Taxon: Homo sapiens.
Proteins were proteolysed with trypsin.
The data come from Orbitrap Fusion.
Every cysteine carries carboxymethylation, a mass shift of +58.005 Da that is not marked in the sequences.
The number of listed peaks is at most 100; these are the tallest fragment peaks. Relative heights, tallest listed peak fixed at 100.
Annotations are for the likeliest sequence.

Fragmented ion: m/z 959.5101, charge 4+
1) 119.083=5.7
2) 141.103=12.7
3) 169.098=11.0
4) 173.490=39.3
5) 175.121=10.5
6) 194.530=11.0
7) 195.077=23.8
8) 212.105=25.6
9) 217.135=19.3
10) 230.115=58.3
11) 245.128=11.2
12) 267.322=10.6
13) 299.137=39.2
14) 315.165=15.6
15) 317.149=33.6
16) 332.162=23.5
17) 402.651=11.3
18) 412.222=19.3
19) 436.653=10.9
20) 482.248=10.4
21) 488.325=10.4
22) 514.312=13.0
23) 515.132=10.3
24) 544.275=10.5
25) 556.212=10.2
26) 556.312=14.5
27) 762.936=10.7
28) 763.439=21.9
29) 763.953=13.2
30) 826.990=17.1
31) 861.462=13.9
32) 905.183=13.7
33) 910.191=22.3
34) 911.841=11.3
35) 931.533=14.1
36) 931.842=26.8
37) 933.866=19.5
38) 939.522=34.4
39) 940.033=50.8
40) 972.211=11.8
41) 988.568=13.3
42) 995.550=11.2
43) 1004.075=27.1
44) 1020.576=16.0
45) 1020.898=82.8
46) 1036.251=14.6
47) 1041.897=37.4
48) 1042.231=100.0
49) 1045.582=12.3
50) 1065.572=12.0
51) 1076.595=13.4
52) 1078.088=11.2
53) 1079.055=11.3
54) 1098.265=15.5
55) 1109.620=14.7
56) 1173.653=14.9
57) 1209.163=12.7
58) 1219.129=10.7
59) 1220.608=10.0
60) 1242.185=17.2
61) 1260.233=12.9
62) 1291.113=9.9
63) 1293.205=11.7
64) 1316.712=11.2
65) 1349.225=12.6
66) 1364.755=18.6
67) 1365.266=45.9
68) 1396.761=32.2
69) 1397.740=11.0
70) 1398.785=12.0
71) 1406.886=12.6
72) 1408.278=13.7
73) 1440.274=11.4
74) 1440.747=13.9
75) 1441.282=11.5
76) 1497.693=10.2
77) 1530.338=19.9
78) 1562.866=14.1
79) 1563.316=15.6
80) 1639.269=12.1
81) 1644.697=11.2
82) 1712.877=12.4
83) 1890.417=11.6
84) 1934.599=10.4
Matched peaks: y1+ +R (175.121) | y4+ +TVI (488.325) | y13++ (762.936) | y14++ +K (826.990) | y16++ +PE (940.033) | y17++ +K (1004.075) | y22+++ (861.462) | y24++ +PL (1396.761) | y25++ +S (1440.274) | y27+++ +PF (1041.897) | y28+++ +A (1065.572) | y31+++ +LNP (1173.653) | b2+ +TQ (230.115) | b3+ +S (317.149) | b5+ +LN (544.275) | y9-NH3+ (1109.620) | y16-NH3++ (931.533) | y17-NH3++ (995.550) | y25-CH4SO++ (1408.278) | b2-H2O+ (212.105) | b3-H2O+ (299.137) | b4-H2O+ (412.222) | PFS internal (332.162) | y27+++ iso1 (1042.231)
Best candidate: TQSLNPAPFSPLTAQQM[Oxidation]KPEKPSTLQRPQETVIR 90%
Mods: oxidation on M17
Elemental formula: C167H276N48O53S
Theoretical neutral mass: 3834.0098 Da
Precursor error: +0.4 ppm
Intensity explained: 39%
Cleavages seen: 14 of 33
Protein: Afadin (AFDN, P55196)
Taxon: Homo sapiens
Order not shown by the fragments: T1-Q2, L4-N5, P8-F9, P11-L12, T13-M17, P19-E20, P22-E30, T31-I33